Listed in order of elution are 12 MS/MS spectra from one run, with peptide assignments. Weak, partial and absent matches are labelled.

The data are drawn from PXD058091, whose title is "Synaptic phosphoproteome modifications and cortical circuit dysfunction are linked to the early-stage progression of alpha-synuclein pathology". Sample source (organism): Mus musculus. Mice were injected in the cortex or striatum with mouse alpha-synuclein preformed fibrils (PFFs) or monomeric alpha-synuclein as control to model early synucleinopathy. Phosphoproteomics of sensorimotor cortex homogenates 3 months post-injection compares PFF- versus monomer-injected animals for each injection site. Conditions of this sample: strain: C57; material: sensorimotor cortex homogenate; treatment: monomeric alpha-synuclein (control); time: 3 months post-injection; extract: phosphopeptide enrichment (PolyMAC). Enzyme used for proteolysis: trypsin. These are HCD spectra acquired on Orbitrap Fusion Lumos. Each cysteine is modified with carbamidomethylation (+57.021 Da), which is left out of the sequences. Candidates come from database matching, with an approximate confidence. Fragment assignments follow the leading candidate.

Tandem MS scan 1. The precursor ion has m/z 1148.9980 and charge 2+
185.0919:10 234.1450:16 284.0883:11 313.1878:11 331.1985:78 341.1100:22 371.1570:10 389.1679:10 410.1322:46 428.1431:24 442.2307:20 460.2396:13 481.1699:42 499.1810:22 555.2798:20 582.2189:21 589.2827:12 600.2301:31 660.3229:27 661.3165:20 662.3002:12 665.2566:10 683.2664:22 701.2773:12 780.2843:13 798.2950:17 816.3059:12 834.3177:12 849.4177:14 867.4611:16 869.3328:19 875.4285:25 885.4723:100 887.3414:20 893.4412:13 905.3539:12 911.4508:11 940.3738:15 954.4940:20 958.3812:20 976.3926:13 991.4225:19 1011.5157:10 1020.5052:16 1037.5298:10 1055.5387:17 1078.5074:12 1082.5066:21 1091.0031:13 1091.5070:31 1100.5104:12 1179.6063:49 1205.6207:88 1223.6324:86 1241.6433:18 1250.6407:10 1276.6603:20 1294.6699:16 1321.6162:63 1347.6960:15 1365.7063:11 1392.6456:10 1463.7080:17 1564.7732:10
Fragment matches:
y2: 234.1450
y3: 331.1985
y4: 460.2396
y5: 589.2827
y6: 660.3229
y8: 885.4723
y12: 1321.6162
y12²⁺: 661.3165
y13: 1392.6456
b9: 834.3177
b10: 905.3539
b11: 976.3926
y3-H2O: 313.1878
y4-H2O: 442.2307
y8-H2O: 867.4611
y9-H3PO4: 954.4940
y10-H3PO4: 1055.5387
y12-H3PO4: 1223.6324
y13-H3PO4: 1294.6699
y14-H3PO4: 1365.7063
b3-H2O: 284.0883
b4-H2O: 341.1100
b5-H2O: 428.1431
b6-H2O: 499.1810
b7-H2O: 600.2301
b8-H2O: 701.2773
b9-H2O: 816.3059
b10-H2O: 887.3414
b11-H2O: 958.3812
PS internal: 185.0919
ATTD internal: 389.1679
PKAEE internal: 555.2798
Call: EGDGSATTDAAPATS[+79.9663]PKAEEPSK
Assignment confidence: 98%
Chemical formula: C90H146N25O43P | Bond coverage: 9 of 22 | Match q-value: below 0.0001 | From protein: Neuromodulin (Gap43, P06837) | Species: Mus musculus

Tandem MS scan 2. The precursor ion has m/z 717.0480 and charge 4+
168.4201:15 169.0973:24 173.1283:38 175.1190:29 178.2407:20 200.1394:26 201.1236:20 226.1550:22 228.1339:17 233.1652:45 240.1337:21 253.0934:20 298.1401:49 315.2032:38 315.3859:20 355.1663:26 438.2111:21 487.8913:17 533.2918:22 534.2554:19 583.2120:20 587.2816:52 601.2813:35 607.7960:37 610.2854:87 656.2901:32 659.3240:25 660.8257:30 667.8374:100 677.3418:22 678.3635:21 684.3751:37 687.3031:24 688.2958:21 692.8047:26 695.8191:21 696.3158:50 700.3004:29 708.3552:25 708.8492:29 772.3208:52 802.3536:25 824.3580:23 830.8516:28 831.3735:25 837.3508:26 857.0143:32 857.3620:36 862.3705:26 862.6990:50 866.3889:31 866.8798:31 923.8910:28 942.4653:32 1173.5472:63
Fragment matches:
y1: 175.1190
y11²⁺: 610.2854
y13²⁺: 696.3158
y15²⁺: 802.3536
y16²⁺: 830.8516
y17²⁺: 866.3889
y18²⁺: 923.8910
b2: 201.1236
y11-H2O²⁺: 601.2813
y13-H2O²⁺: 687.3031
y17-H2O²⁺: 857.3620
b3-H2O: 298.1401
b4-H2O: 355.1663
a2: 173.1283
Call: SLDGVS[+79.9663]ENHDAGPDGDKREDDAESGGR
Assignment confidence: 50%
Other candidates: S[+79.9663]LDGVSENHDAGPDGDKREDDAESGGR [40%]
From protein: Erythrocyte membrane protein band 4.1 like 1 (Epb41l1, A0A2R8VHB6) | Species: Mus musculus

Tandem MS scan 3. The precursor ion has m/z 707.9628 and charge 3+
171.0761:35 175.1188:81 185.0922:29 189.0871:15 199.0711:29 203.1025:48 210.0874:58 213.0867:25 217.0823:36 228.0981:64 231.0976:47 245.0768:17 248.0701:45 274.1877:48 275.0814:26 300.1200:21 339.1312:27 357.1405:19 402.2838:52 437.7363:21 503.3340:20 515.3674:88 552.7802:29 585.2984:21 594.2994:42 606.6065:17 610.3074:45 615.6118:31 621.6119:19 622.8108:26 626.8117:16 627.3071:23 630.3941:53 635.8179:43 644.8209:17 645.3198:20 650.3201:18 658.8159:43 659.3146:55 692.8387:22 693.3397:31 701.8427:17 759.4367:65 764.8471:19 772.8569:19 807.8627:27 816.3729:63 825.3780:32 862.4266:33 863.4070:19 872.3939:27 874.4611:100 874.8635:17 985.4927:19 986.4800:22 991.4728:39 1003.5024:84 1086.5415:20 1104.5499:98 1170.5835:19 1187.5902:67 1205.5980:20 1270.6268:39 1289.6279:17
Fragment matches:
y1: 175.1188
y2: 274.1877
y3: 402.2838
y4: 515.3674
y5: 630.3941
y6: 759.4367
y7: 874.4611
y7²⁺: 437.7363
y8: 1003.5024
y9: 1104.5499
y9²⁺: 552.7802
y10: 1205.5980
y8-H2O: 985.4927
y8-NH3: 986.4800
y9-H2O: 1086.5415
y10-H2O: 1187.5902
y10-H2O²⁺: 594.2994
y11-H3PO4²⁺: 644.8209
y12-H3PO4²⁺: 701.8427
y14-H3PO4²⁺: 825.3780
b3-H2O: 228.0981
b4-H2O: 357.1405
ST-H2O internal: 171.0761
TT-H2O internal: 185.0922
ST internal: 189.0871
ES-H2O internal: 199.0711
TT internal: 203.1025
TE-H2O internal: 213.0867
ES internal: 217.0823
TE internal: 231.0976
ED internal: 245.0768
SC internal: 248.0701
CN internal: 275.0814
y11-H3PO4²⁺ isotope: 645.3198
Call: GSTESCNT[+79.9663]TTEDEDLKVR
Assignment confidence: 50%
Other candidates: GSTESCNTT[+79.9663]TEDEDLKVR [40%]
From protein: Calcium/calmodulin-dependent protein kinase type II subunit gamma (Camk2g, Q923T9) | Species: Mus musculus

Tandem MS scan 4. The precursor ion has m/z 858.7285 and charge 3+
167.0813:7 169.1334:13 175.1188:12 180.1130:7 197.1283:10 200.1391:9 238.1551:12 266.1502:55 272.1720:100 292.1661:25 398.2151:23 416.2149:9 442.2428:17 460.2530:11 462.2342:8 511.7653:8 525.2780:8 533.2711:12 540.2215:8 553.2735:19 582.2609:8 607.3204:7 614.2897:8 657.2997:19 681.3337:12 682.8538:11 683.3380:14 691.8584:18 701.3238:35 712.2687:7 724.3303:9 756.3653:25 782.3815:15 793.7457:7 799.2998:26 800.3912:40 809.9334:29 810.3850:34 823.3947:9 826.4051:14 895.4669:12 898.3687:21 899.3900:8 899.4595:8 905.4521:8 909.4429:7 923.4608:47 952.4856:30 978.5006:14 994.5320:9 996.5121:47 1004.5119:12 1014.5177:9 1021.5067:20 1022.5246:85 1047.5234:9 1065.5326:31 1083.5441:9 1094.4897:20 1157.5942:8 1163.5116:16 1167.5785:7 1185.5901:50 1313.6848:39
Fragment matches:
y1: 175.1188
y2: 272.1720
y4: 540.2215
y6: 712.2687
y7: 799.2998
y8: 898.3687
y10: 1094.4897
b2: 200.1391
b4: 416.2149
b5: 553.2735
b7: 681.3337
b9: 923.4608
b9²⁺: 462.2342
b10: 1022.5246
b10²⁺: 511.7653
b11: 1185.5901
b12: 1313.6848
y4-H3PO4: 442.2428
y6-H3PO4: 614.2897
y7-H3PO4: 701.3238
y8-H3PO4: 800.3912
y9-H3PO4: 899.4595
y10-H3PO4: 996.5121
y11-H3PO4: 1163.5116
y11-H3PO4²⁺: 582.2609
b9-H2O: 905.4521
b10-H2O: 1004.5119
b11-H2O: 1167.5785
b13-H3PO4²⁺: 691.8584
a5: 525.2780
a9: 895.4669
a10: 994.5320
a11: 1157.5942
PV-CO internal: 169.1334
PV internal: 197.1283
YK internal: 292.1661
Call: AKTDHGAEIVYKS[+79.9663]PVVSGDTS[+79.9663]PR
Assignment confidence: 95%
Other candidates: AKTDHGAEIVYKS[+79.9663]PVVSGDT[+79.9663]SPR [5%]
Chemical formula: C104H170N30O42P2 | Bond coverage: 15 of 22 | From protein: Microtubule-associated protein tau (Mapt, P10637) | Species: Mus musculus

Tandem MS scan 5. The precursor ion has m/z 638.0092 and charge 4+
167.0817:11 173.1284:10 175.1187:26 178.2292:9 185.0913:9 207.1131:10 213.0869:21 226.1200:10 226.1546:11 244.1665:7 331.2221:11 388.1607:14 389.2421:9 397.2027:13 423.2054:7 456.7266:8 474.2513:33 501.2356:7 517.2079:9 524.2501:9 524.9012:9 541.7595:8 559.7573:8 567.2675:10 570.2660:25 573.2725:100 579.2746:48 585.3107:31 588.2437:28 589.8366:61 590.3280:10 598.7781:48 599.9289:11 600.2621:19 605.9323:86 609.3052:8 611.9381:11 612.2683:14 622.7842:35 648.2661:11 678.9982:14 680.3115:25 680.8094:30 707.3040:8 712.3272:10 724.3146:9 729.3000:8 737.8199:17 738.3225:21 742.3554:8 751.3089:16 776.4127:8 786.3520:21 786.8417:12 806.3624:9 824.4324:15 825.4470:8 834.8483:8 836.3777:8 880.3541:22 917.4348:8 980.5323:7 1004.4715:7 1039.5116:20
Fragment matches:
y1: 175.1187
y2: 331.2221
y4: 609.3052
y6²⁺: 397.2027
y12²⁺: 729.3000
b3: 388.1607
b4: 517.2079
b5: 588.2437
b6: 751.3089
b7: 880.3541
y9-H3PO4²⁺: 541.7595
y10-H3PO4²⁺: 570.2660
y11-H3PO4²⁺: 598.7781
y12-H3PO4²⁺: 680.3115
y13-H3PO4²⁺: 737.8199
y14-H3PO4²⁺: 786.3520
y12-H3PO4²⁺ isotope: 680.8094
y13-H3PO4²⁺ isotope: 738.3225
Call: SYHEAYEPDYGGGYS[+79.9663]PSYDRR
Assignment confidence: 98%
Chemical formula: C109H146N29O41P | Bond coverage: 10 of 20 | From protein: Tight junction protein 2 (Tjp2, Q9Z0U1) | Species: Mus musculus

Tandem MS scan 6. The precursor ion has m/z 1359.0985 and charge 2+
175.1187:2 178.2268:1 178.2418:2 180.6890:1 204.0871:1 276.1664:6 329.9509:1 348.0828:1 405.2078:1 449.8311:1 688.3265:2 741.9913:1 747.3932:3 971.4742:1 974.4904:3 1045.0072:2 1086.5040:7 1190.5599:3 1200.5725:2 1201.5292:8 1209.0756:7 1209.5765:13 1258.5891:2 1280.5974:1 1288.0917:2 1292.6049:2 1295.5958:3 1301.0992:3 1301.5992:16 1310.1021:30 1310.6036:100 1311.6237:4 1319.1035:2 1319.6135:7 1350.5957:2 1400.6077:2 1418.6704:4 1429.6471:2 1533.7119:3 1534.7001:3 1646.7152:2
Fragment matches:
y1: 175.1187
y2: 276.1664
y3: 405.2078
y7: 747.3932
b6: 688.3265
b9: 971.4742
b10: 1086.5040
b11: 1201.5292
b13: 1429.6471
y10-H3PO4: 974.4904
y12-H3PO4: 1190.5599
y13-H3PO4: 1319.6135
y14-H3PO4: 1418.6704
y15-H3PO4: 1533.7119
y23-H3PO4²⁺: 1209.0756
precursor-H3PO4²⁺: 1310.1021
y23-H3PO4²⁺ isotope: 1209.5765
Call: SDISERPSVDDVESETGS[+79.9663]TGALETR
Assignment confidence: 50%
Other candidates: SDISERPSVDDVESET[+79.9663]GSTGALETR [35%]; SDISERPSVDDVES[+79.9663]ETGSTGALETR [10%]

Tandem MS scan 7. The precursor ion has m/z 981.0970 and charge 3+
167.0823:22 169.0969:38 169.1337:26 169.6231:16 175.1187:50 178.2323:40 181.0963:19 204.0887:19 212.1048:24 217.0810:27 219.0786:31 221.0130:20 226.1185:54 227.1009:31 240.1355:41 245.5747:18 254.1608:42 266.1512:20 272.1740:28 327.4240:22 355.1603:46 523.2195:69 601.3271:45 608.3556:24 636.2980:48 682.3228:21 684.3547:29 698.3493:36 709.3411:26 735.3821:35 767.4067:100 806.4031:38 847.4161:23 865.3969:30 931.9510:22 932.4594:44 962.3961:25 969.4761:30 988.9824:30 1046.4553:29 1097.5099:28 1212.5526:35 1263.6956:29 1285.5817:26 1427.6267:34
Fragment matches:
y4: 523.2195
y5: 636.2980
y6: 735.3821
y7: 806.4031
y8: 969.4761
y9: 1097.5099
y12: 1427.6267
b2: 254.1608
b6-H3PO4: 608.3556
b10-H3PO4: 1046.4553
Call: RPVSVS[+79.9663]PS[+79.9663]SSQEISENQYAVICSEK
Assignment confidence: 30%
Other candidates: RPVSVS[+79.9663]PSS[+79.9663]SQEISENQYAVICSEK [25%]; RPVSVS[+79.9663]PSSS[+79.9663]QEISENQYAVICSEK [20%]

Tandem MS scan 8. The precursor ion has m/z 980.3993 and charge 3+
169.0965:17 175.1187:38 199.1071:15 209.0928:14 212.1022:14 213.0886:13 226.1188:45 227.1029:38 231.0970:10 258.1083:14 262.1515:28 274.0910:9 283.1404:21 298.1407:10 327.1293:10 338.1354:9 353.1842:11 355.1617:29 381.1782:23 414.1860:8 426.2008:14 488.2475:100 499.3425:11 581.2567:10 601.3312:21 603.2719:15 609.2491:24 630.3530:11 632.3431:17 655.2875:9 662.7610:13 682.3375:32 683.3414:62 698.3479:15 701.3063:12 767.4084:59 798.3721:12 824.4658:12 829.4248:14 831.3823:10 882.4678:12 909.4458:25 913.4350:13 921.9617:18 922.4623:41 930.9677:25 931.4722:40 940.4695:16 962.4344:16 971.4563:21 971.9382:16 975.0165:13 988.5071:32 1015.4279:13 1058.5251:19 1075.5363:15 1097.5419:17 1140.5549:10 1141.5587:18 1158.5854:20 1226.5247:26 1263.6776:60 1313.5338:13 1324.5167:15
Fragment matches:
y1: 175.1187
y2: 262.1515
y4: 488.2475
y5: 603.2719
y7: 831.3823
y11: 1324.5167
y11²⁺: 662.7610
b8: 971.4563
y6-H2O: 698.3479
y9-H3PO4: 1015.4279
y11-H3PO4: 1226.5247
b5-NH3: 609.2491
b11-NH3: 1313.5338
DPN internal: 327.1293
VDPN internal: 426.2008
Call: QSCLHPFTEDDAVDPNDS[+79.9663]DIDPESR
Assignment confidence: 90%
Chemical formula: C117H176N33O52PS | Bond coverage: 7 of 24 | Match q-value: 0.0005 | From protein: Phospholipid-transporting ATPase ABCA1 (Abca1, P41233) | Species: Mus musculus

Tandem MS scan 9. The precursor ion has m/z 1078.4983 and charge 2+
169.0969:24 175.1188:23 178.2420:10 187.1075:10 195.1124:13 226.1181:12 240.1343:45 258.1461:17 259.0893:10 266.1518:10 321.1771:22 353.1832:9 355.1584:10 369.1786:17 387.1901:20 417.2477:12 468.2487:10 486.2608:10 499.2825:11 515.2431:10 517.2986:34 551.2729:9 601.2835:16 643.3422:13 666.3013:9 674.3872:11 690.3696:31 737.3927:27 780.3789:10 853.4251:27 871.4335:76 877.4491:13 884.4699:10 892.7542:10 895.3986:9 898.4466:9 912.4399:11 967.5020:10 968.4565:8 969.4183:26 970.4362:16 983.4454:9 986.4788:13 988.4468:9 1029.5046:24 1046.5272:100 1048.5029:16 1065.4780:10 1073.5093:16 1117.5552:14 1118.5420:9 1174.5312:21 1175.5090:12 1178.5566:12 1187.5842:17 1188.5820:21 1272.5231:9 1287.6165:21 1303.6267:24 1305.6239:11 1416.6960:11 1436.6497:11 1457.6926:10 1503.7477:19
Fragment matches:
y3: 321.1771
y5: 517.2986
y9: 969.4183
y12: 1272.5231
b2: 258.1461
b3: 387.1901
b4: 486.2608
b5: 601.2835
b8: 884.4699
b11: 1187.5842
y5-H2O: 499.2825
y7-H3PO4: 643.3422
y9-H3PO4: 871.4335
y10-H3PO4: 986.4788
y11-H3PO4: 1073.5093
y12-H3PO4: 1174.5312
y13-H3PO4: 1287.6165
b2-H2O: 240.1343
b3-H2O: 369.1786
b4-H2O: 468.2487
b9-H2O: 967.5020
precursor-H3PO4²⁺: 1029.5046
VS-H2O internal: 169.0969
VS internal: 187.1075
b11 isotope: 1188.5820
Call: EKEVDGLLTSDPMGS[+79.9663]PVSSK
Assignment confidence: 99%
Chemical formula: C87H147N22O37PS | Bond coverage: 8 of 19 | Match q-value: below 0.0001 | From protein: Ataxin-2-like protein (Atxn2l, Q7TQH0) | Species: Mus musculus

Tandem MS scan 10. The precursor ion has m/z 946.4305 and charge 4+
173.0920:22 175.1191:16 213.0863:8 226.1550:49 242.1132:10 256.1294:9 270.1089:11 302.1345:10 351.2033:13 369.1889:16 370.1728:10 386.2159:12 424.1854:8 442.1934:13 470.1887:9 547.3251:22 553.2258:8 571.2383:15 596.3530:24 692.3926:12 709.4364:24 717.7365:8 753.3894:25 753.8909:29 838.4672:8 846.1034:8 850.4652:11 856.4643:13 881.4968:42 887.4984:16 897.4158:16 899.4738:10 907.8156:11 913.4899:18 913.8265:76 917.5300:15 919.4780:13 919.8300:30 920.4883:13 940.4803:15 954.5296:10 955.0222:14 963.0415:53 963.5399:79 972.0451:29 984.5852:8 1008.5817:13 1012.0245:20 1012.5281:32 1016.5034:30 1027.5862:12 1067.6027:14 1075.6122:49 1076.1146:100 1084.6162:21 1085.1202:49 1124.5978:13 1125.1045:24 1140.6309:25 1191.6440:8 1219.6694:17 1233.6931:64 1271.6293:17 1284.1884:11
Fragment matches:
y3: 351.2033
y5: 547.3251
y9: 1016.5034
y12: 1271.6293
y19-H2O²⁺: 940.4803
Call: EGS[+79.9663]PLKEESLAREDS[+79.9663]PLGSPGSQPGTPDEQPVFGK
Assignment confidence: 25%
Other candidates: EGS[+79.9663]PLKEESLAREDSPLGS[+79.9663]PGSQPGTPDEQPVFGK [10%]; EGS[+79.9663]PLKEES[+79.9663]LAREDSPLGSPGSQPGTPDEQPVFGK [5%]; EGSPLKEES[+79.9663]LAREDS[+79.9663]PLGSPGSQPGTPDEQPVFGK [5%]

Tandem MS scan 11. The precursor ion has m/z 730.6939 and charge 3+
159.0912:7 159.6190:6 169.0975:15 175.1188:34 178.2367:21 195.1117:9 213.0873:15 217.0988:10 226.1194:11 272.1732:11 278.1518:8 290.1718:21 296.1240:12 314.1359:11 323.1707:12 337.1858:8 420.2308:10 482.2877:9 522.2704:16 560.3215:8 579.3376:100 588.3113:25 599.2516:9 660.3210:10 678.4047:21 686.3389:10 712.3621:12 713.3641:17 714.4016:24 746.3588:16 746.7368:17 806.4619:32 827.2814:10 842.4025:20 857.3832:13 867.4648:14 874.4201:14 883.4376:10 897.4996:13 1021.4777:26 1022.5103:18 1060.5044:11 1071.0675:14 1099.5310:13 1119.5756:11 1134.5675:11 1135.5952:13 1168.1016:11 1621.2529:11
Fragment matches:
y1: 175.1188
y4: 482.2877
y5: 579.3376
y5²⁺: 290.1718
y6: 678.4047
y7: 806.4619
y12²⁺: 713.3641
y18-NH3²⁺: 1022.5103
Call: EAKSSFDLPDT[+79.9663]LQVPGLHR
Assignment confidence: 55%
Other candidates: EAKS[+79.9663]SFDLPDTLQVPGLHR [20%]; EAKSS[+79.9663]FDLPDTLQVPGLHR [10%]
From protein: Voltage-dependent T-type calcium channel subunit alpha (Cacna1g, Q5SUF7) | Species: Mus musculus

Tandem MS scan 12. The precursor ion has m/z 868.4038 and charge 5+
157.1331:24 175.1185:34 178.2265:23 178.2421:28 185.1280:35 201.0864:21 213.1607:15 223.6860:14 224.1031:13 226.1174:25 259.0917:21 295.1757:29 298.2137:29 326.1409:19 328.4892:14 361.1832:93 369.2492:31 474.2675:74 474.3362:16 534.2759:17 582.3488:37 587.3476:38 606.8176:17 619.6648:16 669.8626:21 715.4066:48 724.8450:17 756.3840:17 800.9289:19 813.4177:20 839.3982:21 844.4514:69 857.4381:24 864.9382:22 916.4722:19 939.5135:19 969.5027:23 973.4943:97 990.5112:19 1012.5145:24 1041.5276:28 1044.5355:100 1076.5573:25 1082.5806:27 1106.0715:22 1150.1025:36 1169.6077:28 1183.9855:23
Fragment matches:
y1: 175.1185
y3: 361.1832
y4: 474.2675
y5: 587.3476
y6: 715.4066
y7: 844.4514
y8: 973.4943
y9: 1044.5355
y11²⁺: 606.8176
b2: 185.1280
b3: 298.2137
b4: 369.2492
a2: 157.1331
AE internal: 201.0864
EE internal: 259.0917
Call: IALALNKVDGPDVALKDS[+79.9663]DQVAQSDGEES[+79.9663]PAAEEQLLGER
Assignment confidence: 45%
Other candidates: IALALNKVDGPDVALKDSDQVAQS[+79.9663]DGEES[+79.9663]PAAEEQLLGER [35%]; IALALNKVDGPDVALKDS[+79.9663]DQVAQS[+79.9663]DGEESPAAEEQLLGER [10%]
From protein: Protein transport protein Sec31A (Sec31a, Q3UPL0) | Species: Mus musculus